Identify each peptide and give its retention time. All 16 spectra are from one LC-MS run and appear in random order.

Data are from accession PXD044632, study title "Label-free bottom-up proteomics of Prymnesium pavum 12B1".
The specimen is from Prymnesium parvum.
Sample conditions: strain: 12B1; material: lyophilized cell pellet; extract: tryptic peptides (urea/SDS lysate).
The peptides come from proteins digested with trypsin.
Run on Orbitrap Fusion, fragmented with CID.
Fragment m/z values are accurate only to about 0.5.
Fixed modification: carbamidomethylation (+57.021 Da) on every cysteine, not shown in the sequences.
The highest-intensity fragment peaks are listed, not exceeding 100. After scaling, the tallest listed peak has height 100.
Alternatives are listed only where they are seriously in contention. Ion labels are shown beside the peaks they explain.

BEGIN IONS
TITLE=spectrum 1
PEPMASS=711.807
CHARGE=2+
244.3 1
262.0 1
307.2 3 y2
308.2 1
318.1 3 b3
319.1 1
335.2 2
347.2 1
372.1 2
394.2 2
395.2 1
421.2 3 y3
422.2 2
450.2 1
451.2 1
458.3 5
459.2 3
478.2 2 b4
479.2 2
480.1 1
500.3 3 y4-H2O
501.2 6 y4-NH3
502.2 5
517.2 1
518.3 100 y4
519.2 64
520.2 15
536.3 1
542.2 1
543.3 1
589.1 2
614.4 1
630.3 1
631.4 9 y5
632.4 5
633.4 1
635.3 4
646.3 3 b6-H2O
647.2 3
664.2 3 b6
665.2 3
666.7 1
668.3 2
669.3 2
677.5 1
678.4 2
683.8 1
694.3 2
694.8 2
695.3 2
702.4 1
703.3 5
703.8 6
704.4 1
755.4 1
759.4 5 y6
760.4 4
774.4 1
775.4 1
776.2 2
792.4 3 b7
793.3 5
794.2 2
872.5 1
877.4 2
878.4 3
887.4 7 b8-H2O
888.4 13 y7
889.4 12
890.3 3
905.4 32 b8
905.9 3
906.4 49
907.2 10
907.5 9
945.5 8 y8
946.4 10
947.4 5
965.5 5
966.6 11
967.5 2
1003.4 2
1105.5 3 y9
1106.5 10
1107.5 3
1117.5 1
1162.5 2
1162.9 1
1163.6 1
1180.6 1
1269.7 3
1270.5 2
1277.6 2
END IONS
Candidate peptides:
1. GPYCGEQIPNCK | firm
Eluted at 43.4 min

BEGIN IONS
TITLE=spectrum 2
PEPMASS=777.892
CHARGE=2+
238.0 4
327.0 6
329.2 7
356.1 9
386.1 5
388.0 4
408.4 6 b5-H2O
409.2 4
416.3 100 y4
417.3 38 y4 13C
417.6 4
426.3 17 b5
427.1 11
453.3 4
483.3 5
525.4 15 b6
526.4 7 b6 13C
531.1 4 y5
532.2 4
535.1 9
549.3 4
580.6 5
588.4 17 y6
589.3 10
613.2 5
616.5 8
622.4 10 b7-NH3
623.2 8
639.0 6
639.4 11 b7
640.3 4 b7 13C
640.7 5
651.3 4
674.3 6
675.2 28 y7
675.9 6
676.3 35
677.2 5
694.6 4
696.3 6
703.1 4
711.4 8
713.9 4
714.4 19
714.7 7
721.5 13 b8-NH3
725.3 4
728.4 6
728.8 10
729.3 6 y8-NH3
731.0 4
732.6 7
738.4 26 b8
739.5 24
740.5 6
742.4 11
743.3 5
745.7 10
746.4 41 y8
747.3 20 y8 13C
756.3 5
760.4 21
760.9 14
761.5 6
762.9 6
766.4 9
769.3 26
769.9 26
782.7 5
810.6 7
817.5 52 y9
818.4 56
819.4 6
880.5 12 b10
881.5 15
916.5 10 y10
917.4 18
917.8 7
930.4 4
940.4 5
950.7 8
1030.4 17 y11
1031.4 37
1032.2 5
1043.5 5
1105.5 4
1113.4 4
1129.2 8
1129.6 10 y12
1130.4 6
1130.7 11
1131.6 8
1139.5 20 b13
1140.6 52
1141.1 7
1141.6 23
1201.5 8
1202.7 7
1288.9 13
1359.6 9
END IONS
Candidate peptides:
1. VPASAVNVAASGDPSGR | firm
Eluted at 46.8 min

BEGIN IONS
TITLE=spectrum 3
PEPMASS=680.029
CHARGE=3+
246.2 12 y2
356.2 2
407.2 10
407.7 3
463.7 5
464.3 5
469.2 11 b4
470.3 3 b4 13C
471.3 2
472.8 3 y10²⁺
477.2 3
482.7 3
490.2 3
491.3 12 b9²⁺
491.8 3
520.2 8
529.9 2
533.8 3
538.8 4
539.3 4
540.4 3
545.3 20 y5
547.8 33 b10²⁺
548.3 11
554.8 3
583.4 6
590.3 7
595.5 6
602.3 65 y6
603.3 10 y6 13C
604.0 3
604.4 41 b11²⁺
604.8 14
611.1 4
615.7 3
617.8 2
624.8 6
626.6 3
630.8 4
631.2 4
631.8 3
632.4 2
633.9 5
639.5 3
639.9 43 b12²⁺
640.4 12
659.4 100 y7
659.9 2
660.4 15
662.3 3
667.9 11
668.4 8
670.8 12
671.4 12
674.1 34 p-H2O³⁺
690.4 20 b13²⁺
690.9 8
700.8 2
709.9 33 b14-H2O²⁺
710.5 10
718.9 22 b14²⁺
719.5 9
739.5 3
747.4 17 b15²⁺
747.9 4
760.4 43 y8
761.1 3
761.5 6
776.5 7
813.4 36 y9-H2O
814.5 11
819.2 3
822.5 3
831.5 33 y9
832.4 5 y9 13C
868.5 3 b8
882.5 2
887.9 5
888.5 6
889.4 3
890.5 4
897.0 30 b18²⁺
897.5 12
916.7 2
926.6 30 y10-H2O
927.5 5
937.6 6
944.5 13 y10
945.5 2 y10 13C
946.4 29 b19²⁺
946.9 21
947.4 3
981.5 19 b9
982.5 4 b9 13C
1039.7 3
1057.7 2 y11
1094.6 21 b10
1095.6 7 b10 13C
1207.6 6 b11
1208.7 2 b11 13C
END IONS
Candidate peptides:
1. VMTHPSTNILLATGGPAMVK | firm
Eluted at 81.1 min

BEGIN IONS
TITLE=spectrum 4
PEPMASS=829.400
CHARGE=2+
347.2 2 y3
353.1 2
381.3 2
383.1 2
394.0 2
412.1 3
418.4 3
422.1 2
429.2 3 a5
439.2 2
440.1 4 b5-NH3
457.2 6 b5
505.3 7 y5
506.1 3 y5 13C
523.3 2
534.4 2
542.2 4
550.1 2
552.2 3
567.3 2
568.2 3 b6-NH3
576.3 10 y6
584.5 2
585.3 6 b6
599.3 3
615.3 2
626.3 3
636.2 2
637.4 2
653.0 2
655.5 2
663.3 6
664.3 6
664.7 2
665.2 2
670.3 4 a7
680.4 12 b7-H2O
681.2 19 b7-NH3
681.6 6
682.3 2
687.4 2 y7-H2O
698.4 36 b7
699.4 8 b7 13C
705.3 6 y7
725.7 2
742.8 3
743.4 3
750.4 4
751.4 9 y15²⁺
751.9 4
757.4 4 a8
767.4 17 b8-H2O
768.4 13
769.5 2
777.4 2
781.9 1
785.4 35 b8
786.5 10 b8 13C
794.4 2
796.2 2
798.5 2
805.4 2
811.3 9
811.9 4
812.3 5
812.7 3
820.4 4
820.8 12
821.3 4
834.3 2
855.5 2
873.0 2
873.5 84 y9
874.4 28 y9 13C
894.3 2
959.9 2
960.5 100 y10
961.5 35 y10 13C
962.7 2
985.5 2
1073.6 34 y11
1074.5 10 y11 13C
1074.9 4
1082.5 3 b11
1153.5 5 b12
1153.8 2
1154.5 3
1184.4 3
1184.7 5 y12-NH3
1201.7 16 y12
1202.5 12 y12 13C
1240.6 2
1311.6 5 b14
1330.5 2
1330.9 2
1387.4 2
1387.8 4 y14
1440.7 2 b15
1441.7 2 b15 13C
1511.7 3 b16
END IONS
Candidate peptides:
1. GVNGEQLSPAEASAEAK | firm
Eluted at 48.0 min

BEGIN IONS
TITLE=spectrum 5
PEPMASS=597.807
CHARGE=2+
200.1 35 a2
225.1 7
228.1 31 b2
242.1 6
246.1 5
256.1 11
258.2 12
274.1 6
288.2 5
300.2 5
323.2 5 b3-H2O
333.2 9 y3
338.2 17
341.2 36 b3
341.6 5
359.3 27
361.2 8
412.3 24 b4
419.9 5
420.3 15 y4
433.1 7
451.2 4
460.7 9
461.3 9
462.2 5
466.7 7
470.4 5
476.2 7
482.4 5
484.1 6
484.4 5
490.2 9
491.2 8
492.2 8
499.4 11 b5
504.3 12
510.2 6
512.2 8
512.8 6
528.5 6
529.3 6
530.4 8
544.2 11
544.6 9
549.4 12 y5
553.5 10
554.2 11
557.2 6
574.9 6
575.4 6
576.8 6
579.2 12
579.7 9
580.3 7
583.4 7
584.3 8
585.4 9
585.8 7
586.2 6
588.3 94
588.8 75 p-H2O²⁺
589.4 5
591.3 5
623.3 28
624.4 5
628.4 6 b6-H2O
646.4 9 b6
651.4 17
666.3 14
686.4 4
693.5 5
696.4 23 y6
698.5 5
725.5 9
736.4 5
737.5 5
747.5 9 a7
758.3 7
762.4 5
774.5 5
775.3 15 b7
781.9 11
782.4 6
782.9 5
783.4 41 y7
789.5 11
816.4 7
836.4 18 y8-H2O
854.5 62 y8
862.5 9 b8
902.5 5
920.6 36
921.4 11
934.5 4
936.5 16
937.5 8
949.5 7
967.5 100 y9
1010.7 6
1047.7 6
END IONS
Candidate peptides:
1. NILASFESSAR | firm
Eluted at 83.8 min

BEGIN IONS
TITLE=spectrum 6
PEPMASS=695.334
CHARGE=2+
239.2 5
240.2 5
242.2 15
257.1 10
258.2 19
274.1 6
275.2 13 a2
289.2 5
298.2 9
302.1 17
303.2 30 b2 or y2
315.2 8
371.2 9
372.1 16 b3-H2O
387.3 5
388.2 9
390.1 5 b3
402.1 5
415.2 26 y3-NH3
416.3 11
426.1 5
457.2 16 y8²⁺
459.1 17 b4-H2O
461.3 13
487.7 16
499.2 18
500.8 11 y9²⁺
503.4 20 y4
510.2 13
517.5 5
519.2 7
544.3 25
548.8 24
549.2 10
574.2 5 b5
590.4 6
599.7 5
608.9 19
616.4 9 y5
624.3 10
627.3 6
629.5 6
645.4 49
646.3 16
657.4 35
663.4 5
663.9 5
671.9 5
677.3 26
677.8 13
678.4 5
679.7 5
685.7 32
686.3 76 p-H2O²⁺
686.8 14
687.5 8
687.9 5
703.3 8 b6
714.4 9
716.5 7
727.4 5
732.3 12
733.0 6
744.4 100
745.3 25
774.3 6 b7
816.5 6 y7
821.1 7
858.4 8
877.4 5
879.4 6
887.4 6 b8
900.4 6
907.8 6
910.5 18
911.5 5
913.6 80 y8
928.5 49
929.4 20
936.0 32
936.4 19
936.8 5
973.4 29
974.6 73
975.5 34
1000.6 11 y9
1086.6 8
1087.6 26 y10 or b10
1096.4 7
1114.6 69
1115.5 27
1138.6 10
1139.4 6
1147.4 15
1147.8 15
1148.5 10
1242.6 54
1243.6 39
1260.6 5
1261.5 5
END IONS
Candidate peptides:
1. [Acetyl]-MESSPEALAEKR | firm
Eluted at 61.8 min

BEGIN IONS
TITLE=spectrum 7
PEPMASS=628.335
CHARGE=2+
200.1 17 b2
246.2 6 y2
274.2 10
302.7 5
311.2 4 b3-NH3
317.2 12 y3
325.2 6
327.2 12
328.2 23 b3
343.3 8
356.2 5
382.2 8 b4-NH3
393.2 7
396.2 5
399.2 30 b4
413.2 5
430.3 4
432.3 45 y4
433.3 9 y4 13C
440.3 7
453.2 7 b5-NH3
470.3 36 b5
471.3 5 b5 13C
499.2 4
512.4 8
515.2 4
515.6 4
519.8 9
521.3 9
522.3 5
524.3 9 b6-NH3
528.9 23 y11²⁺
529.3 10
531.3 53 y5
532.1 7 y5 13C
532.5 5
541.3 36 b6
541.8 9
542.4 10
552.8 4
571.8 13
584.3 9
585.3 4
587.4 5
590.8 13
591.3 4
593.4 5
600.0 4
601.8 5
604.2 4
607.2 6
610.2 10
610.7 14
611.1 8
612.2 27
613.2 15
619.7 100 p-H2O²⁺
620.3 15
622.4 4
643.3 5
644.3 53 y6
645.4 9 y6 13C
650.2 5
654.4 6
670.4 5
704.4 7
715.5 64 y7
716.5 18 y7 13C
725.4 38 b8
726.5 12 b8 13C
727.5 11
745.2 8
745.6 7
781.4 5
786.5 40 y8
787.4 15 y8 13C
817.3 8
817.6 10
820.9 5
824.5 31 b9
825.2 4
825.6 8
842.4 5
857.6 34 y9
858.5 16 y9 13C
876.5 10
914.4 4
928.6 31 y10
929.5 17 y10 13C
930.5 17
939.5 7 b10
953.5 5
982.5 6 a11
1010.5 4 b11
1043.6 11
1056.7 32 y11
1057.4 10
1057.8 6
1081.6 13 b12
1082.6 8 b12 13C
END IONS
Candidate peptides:
1. AQQAAAAIVDAAR | firm
Eluted at 54.4 min

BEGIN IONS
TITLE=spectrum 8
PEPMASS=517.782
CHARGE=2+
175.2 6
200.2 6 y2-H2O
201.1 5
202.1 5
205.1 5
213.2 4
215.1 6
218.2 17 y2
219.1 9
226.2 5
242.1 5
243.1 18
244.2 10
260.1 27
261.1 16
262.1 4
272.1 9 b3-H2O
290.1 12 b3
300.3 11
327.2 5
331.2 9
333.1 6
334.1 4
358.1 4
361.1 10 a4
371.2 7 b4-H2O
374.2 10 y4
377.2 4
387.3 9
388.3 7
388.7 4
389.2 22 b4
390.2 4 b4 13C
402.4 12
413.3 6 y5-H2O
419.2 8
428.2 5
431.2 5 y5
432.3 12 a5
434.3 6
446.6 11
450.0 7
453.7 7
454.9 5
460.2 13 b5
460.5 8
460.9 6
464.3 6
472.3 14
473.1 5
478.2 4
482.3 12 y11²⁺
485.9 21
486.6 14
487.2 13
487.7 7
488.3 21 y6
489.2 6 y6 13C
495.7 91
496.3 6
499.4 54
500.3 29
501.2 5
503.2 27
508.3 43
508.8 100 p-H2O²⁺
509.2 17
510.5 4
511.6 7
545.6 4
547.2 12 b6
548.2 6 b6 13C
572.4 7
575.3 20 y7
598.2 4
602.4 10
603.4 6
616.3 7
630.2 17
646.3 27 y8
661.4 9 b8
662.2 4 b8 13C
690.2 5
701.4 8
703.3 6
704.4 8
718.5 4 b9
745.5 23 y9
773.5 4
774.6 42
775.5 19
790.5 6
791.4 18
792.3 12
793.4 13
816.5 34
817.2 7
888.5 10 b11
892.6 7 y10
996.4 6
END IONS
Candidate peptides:
1. AAFVASGGGVAK | firm
Eluted at 34.7 min

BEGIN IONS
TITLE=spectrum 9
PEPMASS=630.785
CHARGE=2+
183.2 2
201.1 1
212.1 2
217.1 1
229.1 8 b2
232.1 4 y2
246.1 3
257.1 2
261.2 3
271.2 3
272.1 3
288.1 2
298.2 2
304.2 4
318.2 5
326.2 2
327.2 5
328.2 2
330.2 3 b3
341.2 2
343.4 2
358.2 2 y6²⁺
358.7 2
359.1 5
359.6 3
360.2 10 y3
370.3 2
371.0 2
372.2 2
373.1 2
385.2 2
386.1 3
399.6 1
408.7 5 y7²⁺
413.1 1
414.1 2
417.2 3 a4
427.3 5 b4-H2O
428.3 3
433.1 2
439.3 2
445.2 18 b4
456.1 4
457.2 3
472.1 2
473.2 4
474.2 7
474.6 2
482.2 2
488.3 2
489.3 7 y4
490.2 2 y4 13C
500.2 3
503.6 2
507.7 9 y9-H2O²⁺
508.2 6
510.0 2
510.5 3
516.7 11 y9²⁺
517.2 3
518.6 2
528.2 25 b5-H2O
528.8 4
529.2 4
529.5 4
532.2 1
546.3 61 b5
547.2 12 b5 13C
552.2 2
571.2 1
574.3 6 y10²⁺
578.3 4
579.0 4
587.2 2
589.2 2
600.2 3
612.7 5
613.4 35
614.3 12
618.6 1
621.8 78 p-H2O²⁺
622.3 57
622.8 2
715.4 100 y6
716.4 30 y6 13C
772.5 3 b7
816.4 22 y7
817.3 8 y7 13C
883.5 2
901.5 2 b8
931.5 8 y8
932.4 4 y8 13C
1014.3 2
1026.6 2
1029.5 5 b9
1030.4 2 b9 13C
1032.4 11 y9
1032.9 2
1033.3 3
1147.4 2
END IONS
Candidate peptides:
1. LDTDTPEEQGR | firm
Eluted at 28.7 min

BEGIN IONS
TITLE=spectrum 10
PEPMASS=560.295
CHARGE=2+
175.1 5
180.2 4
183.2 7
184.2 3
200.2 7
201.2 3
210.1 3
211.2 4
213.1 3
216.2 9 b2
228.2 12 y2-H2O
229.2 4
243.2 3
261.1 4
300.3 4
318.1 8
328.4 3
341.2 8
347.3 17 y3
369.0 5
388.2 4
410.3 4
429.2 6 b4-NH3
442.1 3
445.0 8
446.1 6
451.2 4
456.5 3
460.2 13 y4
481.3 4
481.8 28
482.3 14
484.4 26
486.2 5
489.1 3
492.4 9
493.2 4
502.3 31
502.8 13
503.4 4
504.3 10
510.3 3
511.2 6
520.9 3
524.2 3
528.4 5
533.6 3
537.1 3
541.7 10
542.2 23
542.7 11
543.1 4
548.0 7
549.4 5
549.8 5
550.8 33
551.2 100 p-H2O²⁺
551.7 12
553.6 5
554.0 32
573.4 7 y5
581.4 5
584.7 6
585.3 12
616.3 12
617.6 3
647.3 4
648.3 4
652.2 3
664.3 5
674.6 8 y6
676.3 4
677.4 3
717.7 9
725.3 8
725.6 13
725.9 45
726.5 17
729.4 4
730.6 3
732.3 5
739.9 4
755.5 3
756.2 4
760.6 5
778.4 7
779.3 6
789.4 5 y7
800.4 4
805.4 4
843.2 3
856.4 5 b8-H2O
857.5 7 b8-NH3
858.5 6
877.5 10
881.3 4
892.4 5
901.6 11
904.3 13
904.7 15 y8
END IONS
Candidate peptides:
1. TNDDTLITVK | firm
Eluted at 51.5 min

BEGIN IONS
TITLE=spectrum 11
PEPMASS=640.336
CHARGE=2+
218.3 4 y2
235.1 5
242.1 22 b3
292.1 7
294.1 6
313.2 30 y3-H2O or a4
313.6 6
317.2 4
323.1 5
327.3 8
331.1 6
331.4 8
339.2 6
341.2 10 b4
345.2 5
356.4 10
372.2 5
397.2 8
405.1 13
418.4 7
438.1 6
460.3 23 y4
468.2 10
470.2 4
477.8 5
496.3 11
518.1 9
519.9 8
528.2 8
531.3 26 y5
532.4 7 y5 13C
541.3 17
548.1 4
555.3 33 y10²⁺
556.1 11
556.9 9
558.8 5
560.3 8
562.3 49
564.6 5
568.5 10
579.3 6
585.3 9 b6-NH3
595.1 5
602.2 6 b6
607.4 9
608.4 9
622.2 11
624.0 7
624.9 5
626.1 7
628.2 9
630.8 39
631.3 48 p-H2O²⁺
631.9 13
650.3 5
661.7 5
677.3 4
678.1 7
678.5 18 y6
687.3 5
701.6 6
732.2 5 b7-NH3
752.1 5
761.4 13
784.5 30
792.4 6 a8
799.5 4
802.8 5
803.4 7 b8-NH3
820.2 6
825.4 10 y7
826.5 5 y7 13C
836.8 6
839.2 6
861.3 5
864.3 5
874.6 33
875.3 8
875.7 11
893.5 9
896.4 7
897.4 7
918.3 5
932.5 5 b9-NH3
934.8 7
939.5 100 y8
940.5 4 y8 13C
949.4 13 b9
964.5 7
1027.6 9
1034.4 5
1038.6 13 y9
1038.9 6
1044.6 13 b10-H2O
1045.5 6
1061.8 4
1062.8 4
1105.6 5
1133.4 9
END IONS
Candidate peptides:
1. LGAVNM[Oxidation]FAELAK | firm
Eluted at 100.2 min

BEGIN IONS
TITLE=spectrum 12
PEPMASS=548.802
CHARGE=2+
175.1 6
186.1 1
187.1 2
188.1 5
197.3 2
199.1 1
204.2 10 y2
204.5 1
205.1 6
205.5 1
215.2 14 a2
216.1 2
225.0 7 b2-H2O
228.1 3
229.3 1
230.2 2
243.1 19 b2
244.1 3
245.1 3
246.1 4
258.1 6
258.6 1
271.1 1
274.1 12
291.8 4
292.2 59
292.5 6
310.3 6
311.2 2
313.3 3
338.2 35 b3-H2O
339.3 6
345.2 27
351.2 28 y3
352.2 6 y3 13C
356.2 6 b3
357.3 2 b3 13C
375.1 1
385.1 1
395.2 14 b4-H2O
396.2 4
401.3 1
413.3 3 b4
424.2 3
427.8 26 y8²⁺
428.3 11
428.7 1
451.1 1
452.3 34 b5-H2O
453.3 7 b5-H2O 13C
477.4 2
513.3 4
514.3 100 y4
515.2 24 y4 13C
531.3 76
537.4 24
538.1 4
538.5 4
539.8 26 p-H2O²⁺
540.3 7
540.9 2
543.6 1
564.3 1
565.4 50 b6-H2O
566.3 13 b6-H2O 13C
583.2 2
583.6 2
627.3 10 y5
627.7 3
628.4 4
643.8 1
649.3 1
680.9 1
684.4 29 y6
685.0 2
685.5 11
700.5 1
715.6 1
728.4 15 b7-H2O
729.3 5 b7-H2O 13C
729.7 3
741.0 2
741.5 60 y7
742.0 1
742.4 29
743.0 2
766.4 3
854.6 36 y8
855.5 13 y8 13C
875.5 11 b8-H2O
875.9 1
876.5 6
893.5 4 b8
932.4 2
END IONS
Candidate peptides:
1. ELLGGIYFGK | firm
Eluted at 93.8 min

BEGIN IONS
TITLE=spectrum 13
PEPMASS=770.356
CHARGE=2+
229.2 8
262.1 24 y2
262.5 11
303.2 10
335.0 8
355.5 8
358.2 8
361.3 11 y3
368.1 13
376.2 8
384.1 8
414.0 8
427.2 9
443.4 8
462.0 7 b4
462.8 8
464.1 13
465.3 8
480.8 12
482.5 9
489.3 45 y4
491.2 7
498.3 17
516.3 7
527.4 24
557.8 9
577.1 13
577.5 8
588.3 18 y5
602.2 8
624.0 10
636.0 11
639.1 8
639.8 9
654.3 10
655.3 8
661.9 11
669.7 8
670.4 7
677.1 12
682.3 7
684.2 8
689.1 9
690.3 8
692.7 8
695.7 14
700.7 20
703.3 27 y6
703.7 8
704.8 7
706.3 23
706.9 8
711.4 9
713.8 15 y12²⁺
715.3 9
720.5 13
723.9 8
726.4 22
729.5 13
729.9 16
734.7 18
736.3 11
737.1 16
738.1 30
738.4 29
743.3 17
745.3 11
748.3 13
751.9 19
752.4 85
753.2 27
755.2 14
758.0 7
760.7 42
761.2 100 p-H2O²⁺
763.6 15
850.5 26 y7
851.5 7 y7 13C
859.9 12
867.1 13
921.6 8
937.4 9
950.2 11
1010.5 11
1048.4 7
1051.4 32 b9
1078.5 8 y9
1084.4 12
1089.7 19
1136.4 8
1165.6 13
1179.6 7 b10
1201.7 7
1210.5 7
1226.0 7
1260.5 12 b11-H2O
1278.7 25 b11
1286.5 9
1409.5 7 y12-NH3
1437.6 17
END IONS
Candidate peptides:
1. ISNM[Oxidation]EVM[Oxidation]DVQVSR | firm
Eluted at 46.6 min

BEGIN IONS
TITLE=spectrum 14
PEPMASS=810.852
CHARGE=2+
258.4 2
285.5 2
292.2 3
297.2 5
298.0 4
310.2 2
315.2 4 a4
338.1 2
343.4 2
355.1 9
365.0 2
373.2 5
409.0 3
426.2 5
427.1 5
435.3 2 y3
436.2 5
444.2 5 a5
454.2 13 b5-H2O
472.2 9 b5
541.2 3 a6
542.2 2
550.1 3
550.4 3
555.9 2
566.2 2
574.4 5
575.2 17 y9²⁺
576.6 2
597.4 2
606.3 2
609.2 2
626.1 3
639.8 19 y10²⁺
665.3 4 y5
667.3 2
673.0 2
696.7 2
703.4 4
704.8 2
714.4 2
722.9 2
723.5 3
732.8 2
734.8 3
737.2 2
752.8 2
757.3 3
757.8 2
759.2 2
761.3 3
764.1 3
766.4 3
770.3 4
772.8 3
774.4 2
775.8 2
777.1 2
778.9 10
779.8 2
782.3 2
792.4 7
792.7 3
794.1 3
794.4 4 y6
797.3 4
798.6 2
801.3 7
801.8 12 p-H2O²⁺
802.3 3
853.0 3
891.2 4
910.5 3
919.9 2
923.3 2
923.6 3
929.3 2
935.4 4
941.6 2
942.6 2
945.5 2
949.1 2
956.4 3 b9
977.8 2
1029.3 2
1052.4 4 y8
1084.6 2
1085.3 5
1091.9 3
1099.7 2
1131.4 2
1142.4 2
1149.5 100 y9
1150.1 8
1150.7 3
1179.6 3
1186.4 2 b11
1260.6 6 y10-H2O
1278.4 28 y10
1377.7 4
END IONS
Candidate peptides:
1. VGSVEPEEEDDM[Oxidation]LR | firm
Eluted at 51.3 min

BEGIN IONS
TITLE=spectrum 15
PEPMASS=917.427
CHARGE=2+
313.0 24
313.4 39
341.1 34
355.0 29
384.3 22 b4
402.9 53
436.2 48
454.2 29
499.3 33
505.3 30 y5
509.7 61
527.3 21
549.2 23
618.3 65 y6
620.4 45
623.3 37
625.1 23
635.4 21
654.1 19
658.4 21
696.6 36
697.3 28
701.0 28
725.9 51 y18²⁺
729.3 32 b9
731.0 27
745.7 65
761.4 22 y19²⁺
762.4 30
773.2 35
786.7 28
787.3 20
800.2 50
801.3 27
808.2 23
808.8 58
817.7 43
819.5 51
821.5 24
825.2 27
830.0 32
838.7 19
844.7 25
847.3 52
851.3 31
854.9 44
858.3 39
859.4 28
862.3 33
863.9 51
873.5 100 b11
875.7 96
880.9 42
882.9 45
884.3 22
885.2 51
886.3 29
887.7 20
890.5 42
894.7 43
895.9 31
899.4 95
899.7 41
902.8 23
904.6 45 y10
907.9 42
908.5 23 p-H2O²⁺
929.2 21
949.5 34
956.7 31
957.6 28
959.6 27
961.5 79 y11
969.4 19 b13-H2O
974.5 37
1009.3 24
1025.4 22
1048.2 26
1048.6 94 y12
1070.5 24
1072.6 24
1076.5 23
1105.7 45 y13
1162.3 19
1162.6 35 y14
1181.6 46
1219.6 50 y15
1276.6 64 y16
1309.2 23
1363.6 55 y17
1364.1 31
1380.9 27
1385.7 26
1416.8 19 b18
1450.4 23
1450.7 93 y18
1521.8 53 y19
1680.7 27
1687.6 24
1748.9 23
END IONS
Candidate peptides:
1. AQLASSGGGGSGGGGDLSEAAK | firm
Eluted at 38.2 min

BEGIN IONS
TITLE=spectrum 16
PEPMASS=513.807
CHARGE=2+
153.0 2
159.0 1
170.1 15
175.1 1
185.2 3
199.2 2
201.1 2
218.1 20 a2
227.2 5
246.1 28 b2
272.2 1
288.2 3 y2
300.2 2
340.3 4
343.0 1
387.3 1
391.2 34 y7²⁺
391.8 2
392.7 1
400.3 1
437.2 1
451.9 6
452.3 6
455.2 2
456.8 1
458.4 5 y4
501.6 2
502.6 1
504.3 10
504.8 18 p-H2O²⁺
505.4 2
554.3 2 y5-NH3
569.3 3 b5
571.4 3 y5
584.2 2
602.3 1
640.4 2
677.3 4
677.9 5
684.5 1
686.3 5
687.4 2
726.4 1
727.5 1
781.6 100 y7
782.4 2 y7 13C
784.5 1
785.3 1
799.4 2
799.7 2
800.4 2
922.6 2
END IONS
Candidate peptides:
1. NMPLIAVIR | firm
Eluted at 88.1 min